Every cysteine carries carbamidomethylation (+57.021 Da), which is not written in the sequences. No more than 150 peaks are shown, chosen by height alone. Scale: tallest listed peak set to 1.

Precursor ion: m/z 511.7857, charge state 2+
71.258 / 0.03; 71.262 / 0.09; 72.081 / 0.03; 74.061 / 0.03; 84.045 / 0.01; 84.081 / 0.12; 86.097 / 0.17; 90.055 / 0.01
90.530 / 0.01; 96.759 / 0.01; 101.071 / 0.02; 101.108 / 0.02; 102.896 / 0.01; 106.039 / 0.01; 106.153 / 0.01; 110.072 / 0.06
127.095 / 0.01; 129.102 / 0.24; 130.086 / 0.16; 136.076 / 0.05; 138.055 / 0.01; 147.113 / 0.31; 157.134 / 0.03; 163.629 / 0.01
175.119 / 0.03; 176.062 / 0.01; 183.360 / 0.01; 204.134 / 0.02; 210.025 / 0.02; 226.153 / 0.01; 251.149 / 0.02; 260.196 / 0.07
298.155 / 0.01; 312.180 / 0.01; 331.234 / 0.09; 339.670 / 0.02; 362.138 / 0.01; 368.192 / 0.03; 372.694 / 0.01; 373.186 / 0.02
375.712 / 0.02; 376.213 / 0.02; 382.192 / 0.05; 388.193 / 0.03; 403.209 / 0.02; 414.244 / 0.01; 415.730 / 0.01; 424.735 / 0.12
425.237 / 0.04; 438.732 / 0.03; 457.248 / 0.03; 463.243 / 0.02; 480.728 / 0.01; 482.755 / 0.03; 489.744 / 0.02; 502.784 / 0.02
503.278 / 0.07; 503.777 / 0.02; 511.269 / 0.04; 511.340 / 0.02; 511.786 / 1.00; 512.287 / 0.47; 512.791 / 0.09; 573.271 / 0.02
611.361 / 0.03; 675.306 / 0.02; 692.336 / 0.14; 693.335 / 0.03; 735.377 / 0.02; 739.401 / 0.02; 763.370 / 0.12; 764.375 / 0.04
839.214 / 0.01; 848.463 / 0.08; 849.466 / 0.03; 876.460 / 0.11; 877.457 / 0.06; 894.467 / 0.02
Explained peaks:
mz,ion
511.786,parent^2+
512.287,parent^2+ isotope
147.113,y1
129.102,y1-H2O
86.097,imm. L/I
130.086,y1-NH3
692.336,b5
763.370,b6
84.081,imm. K-NH3
876.460,b7
331.234,y3
512.791,parent^2+ 2nd isotope
848.463,a7
260.196,y2
503.278,parent-NH3^2+
877.457,b7 isotope
382.192,b6^2+
764.375,b6 isotope
693.335,b5 isotope
849.466,a7 isotope
72.081,imm. V
438.732,b7^2+
735.377,a6
373.186,b6-H2O^2+
101.071,imm. Q
502.784,parent-H2O^2+
739.401,y6
503.777,parent-NH3^2+ isotope
675.306,b5-NH3
101.108,imm. K
84.045,imm. Q-NH3
Peptide: (ac)-LQKVT(ph)ALK - weak
Precursor neutral mass: 1021.557 Da

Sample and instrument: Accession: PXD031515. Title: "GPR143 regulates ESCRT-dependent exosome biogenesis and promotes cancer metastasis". This one is from Homo sapiens. MS instrument: Q Exactive.